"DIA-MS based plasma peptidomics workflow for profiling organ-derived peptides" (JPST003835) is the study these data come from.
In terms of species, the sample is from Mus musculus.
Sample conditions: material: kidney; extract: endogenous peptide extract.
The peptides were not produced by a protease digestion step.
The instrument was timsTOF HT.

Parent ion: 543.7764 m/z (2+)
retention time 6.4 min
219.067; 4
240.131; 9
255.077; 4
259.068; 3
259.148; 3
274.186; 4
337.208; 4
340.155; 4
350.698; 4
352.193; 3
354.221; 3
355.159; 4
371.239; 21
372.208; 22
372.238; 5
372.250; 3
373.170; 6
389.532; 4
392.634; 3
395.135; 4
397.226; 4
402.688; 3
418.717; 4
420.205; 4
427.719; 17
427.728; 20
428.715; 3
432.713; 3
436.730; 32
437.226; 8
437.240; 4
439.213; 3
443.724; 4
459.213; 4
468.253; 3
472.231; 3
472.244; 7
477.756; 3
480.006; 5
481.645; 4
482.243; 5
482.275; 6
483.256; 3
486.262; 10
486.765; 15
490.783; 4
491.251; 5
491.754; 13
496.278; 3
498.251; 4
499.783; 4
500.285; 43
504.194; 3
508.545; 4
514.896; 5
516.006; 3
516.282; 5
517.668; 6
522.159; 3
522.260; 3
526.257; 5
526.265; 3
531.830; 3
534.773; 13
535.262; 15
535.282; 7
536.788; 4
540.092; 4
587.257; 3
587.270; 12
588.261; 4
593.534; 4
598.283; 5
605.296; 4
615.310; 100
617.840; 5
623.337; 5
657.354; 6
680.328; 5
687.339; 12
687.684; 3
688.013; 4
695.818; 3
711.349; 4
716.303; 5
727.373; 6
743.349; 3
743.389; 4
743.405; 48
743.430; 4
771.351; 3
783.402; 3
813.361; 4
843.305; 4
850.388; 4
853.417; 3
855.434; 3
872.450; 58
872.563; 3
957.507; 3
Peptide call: DVEKDEPVR, near certain
Molecular formula: C45H75N13O18 | Explained intensity: 55% | Cleavages seen: 7 of 8 | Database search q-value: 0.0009 | Species: Mus musculus | Residues the ladder does not order: V8-R9
Assignments: 274.186 = y2, 355.159 = int. EKD-H2O, 371.239 = y3, 372.208 = y6++, 373.170 = int. EKD, 427.719 = y7-H2O++, 436.730 = y7++, 472.244 = b4, 477.756 = y8-NH3++, 482.275 = y4-H2O, 483.256 = y4-NH3, 486.262 = y8++, 500.285 = y4, 534.773 = precursor-H2O++, 535.262 = precursor-NH3++, 587.270 = b5, 598.283 = y5-NH3, 615.310 = y5, 716.303 = b6, 743.405 = y6, 813.361 = b7, 855.434 = y7-NH3, 872.450 = y7